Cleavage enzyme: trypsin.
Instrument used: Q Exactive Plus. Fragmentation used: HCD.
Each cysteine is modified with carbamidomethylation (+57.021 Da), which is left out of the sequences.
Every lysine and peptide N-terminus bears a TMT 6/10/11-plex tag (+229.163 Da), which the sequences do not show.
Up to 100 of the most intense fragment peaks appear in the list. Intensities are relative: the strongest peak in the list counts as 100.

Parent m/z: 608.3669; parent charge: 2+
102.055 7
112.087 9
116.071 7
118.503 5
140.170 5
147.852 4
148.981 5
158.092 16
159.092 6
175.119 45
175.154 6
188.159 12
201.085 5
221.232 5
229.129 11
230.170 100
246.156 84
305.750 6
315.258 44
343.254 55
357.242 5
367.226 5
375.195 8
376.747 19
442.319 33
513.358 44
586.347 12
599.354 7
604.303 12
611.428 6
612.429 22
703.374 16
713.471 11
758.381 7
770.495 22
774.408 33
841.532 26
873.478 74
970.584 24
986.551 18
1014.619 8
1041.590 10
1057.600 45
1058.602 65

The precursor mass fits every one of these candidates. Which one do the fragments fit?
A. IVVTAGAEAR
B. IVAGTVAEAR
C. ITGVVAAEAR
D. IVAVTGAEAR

Choice D, IVAVTGAEAR.

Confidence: 0.99
Identified fragments: 102.055 (immonium E), 112.087 (immonium R-17), 158.092 (y(1)-17), 175.119 (y(1)), 201.085 (internal AE), 229.129 (y(2)-17), 230.170 (intact tag), 246.156 (y(2)), 315.258 (a(1)), 343.254 (b(1)), 375.195 (y(3)), 442.319 (b(2)), 513.358 (b(3)), 599.354 (parent-18^2), 604.303 (y(6)), 612.429 (b(4)), 703.374 (y(7)), 713.471 (b(5)), 770.495 (b(6)), 774.408 (y(8)), 841.532 (b(7)), 873.478 (y(9))